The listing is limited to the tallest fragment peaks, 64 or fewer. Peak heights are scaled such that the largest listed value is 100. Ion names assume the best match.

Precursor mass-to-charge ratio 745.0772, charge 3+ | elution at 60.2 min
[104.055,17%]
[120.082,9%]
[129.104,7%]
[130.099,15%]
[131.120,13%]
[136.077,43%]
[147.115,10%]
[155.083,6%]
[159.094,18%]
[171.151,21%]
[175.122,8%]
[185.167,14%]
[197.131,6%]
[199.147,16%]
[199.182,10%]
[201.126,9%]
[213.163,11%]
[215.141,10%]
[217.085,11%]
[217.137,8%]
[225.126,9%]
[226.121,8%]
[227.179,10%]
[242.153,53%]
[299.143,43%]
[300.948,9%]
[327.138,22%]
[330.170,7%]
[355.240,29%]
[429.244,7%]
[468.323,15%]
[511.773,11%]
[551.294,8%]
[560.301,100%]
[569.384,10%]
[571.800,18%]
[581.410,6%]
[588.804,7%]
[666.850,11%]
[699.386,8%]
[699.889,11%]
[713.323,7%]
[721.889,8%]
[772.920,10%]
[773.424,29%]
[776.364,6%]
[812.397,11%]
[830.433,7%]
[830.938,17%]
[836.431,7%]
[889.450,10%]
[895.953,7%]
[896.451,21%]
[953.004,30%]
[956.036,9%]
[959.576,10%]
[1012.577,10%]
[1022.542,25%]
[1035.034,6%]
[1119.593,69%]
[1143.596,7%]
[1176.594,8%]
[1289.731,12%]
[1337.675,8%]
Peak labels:
147.12  y(1)
713.32  y(6)
812.40  y(7)
1022.54  y(9)
511.77  y(9)++
1119.59  y(10)
560.30  y(10)++
1337.68  y(12)
242.15  b(2)
355.24  b(3)
468.32  b(4)
581.41  b(5)
129.10  y(1)-H2O
551.29  y(10)-H2O++
225.13  b(2)-NH3
330.17  LTD internal
104.06  Imm-M
Best candidate: LQLLLTDVSMPPIVENDAHK
Reliability: almost certain, 99%
Competing matches: n/a
Mods: none
Theoretical neutral mass: 2232.1824 Da
Error: +12.2 ppm
Share of listed intensity explained: 39%
Backbone bonds with an ion: 10 of 19
Neutral mass: 2232.210 Da

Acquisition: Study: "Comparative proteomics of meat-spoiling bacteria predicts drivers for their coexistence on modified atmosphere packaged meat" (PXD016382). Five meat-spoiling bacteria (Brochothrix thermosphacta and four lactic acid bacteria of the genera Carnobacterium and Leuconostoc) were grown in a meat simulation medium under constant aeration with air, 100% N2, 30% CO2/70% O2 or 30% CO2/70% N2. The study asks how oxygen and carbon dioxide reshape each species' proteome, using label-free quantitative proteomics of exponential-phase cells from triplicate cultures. Conditions of this sample: material: bacterial cells; medium: meat simulation medium; time: exponential growth phase. The protease here was trypsin. The peptide ions were fragmented by HCD; the mass spectrometer was Q Exactive HF-X.